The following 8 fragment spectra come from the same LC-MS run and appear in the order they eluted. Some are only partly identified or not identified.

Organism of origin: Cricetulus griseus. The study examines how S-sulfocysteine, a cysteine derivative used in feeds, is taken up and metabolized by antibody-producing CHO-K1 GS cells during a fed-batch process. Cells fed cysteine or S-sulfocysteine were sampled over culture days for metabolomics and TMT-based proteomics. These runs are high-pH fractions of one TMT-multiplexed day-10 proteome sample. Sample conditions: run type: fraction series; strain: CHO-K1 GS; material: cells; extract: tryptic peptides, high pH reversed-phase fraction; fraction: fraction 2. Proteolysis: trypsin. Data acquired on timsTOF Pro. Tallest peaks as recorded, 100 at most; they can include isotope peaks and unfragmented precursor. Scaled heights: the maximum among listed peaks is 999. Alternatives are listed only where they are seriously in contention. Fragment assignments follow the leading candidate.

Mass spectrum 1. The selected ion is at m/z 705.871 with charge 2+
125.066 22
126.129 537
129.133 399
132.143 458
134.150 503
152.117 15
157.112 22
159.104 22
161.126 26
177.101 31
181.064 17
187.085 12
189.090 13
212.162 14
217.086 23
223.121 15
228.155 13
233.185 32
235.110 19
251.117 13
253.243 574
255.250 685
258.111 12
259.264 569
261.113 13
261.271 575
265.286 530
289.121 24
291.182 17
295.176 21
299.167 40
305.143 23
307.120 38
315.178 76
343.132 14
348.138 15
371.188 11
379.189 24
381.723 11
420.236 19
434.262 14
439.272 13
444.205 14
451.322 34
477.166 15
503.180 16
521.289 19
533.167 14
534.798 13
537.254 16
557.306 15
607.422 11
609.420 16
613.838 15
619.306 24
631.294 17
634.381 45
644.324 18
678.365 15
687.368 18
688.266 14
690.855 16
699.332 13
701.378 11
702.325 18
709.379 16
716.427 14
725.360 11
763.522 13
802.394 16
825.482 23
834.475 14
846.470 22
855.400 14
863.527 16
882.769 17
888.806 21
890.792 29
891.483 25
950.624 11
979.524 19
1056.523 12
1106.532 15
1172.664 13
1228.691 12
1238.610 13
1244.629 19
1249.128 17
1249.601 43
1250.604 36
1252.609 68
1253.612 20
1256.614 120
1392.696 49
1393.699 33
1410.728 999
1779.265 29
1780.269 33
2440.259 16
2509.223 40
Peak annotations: no assignments
Best match: unidentified

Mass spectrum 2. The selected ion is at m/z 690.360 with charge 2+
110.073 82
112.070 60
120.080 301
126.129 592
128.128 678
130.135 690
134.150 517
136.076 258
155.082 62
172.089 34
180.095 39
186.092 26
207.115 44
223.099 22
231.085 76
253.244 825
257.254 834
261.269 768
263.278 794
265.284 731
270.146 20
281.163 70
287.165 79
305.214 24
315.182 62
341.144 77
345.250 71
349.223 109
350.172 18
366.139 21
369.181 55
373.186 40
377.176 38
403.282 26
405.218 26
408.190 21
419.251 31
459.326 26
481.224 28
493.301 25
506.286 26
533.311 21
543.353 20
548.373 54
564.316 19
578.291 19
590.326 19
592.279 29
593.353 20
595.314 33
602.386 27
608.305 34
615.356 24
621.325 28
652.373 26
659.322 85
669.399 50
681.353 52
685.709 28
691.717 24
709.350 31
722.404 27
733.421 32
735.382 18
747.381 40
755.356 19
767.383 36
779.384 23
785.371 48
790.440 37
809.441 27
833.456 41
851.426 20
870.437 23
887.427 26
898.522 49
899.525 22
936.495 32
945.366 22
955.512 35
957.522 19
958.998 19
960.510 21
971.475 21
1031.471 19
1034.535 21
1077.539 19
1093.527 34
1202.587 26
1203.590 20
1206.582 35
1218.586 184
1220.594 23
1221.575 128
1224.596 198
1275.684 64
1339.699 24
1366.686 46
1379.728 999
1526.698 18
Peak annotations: no assignments
Best match: no reliable match

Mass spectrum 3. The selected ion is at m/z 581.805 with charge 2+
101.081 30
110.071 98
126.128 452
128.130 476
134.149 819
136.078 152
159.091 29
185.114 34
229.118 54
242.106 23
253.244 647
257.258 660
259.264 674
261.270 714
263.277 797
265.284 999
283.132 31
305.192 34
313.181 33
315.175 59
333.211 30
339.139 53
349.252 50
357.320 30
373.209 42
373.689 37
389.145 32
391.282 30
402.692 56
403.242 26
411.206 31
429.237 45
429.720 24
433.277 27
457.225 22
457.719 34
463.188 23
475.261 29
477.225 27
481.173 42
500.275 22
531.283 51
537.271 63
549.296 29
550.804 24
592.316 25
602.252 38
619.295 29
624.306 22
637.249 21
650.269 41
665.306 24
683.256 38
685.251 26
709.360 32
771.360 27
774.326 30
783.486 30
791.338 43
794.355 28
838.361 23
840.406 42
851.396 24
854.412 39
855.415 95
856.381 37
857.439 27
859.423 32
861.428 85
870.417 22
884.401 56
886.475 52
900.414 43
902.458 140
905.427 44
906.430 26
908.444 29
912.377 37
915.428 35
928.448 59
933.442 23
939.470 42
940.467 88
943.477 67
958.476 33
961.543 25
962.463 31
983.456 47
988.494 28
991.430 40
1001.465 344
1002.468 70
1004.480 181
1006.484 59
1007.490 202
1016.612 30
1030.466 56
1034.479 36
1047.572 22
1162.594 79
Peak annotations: no assignments
Best match: unknown

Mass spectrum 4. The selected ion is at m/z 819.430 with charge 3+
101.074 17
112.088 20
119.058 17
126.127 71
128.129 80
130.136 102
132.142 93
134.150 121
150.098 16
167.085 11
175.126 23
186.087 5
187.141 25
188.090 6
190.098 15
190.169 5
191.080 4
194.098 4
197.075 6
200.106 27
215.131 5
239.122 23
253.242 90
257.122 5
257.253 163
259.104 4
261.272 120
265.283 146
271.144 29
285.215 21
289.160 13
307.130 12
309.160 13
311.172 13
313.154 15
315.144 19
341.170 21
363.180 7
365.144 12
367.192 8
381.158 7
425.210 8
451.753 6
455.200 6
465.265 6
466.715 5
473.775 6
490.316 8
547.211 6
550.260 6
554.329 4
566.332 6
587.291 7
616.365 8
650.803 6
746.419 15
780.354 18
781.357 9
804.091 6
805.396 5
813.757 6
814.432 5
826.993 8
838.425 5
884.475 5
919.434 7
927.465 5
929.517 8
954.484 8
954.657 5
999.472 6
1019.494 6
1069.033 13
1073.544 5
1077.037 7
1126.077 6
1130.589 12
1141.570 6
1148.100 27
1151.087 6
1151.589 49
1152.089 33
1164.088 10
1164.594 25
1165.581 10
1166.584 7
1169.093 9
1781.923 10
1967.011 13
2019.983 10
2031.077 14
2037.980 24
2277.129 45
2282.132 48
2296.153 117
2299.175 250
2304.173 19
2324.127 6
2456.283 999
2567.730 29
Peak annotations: 425.21 is y3; 780.35 is y6; 550.26 is y8++; 1781.92 is y15; 1967.01 is y17; 746.42 is b5; 2282.13 is b18; 919.43 is y7-NH3; 929.52 is b7-NH3; 813.76 is precursor-NH3+++; 2456.28 is precursor; 112.09 is imm(R-NH3); 126.13 is reporter; 128.13 is reporter; 130.14 is reporter; 132.14 is reporter; 134.15 is reporter; 781.36 is y6 M+1
Best match: [+304.2071]-NAGQAVTIVAQYRPEEYSR (0.60); else other (0.40)

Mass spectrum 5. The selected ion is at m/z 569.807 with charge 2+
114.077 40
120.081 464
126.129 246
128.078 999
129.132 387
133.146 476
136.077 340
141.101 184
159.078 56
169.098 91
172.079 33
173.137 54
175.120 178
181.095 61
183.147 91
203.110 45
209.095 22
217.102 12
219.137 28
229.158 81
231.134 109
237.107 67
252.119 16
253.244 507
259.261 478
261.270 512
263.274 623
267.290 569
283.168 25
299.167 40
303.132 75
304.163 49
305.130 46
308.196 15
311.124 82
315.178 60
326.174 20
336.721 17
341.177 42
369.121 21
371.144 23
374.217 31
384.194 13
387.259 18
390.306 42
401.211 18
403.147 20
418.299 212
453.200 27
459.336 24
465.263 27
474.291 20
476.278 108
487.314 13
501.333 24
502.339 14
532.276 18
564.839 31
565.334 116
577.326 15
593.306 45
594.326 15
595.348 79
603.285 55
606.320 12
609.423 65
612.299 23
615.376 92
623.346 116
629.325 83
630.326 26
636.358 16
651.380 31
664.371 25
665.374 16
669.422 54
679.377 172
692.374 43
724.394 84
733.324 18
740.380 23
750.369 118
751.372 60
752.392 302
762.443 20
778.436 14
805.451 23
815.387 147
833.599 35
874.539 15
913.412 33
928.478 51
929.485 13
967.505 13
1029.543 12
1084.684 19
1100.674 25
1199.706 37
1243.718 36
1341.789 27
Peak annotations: no assignments
Best match: no confident match
A peptide near this m/z would explain some peaks: [+304.2071]-IM[+15.9949]NVIGEPIDER [z=3] - 175.12 is y1; 304.16 is y2; 532.28 is y4; 565.33 is b2; 629.33 is y5; 679.38 is b3; 815.39 is y7; 928.48 is y8

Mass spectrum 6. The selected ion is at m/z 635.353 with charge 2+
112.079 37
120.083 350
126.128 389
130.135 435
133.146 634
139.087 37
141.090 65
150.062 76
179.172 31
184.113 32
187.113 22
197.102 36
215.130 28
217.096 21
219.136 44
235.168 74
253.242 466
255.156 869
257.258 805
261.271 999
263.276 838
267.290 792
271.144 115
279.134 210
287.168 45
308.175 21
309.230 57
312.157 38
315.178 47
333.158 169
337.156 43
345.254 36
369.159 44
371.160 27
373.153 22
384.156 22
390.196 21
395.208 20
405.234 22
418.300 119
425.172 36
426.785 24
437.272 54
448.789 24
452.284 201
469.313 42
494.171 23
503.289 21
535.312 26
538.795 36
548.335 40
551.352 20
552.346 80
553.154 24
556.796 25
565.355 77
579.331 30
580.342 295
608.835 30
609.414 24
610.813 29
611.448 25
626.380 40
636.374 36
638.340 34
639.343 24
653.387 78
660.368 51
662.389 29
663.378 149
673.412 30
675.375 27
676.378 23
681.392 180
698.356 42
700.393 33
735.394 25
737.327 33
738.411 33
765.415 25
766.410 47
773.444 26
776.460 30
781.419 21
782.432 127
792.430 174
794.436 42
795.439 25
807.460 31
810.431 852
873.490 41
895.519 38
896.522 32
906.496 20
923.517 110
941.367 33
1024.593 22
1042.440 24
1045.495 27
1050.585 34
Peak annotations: no assignments
Best match: no confident match

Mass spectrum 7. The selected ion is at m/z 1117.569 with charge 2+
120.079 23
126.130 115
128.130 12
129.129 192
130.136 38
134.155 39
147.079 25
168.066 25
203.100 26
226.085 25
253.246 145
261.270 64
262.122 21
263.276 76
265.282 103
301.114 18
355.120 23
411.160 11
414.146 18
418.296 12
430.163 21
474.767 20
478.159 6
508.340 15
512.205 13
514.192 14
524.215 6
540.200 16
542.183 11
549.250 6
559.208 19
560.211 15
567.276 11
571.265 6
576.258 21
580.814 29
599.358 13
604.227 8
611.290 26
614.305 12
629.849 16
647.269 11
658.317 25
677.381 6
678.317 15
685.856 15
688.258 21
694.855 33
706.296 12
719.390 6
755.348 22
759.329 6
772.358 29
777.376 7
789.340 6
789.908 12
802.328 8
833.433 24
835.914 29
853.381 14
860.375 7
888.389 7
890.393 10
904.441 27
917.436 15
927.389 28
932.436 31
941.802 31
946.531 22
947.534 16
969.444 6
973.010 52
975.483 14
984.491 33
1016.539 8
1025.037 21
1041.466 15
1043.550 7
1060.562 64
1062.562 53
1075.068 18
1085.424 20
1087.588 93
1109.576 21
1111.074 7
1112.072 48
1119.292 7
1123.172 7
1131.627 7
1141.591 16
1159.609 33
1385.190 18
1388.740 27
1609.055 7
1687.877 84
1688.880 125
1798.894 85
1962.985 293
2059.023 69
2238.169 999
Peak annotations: no assignments
Best match: unidentified

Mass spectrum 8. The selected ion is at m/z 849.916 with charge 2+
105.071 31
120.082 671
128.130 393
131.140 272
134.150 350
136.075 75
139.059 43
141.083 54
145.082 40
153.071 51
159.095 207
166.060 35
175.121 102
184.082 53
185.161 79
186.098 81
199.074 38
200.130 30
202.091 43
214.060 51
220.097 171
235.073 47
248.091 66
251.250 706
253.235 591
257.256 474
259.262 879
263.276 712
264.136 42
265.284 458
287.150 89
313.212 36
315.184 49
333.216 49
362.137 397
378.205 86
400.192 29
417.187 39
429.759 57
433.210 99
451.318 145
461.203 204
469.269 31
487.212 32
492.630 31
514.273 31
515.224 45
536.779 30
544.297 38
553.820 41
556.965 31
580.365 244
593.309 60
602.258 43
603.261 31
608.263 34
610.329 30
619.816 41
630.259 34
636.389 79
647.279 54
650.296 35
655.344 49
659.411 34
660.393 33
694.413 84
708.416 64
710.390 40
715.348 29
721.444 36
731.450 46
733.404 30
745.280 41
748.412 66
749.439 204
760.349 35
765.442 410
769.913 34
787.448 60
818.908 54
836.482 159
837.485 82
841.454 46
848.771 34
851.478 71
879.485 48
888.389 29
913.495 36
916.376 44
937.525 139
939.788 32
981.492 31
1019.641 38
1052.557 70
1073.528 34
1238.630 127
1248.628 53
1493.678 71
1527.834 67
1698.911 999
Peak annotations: no assignments
Best match: no confident match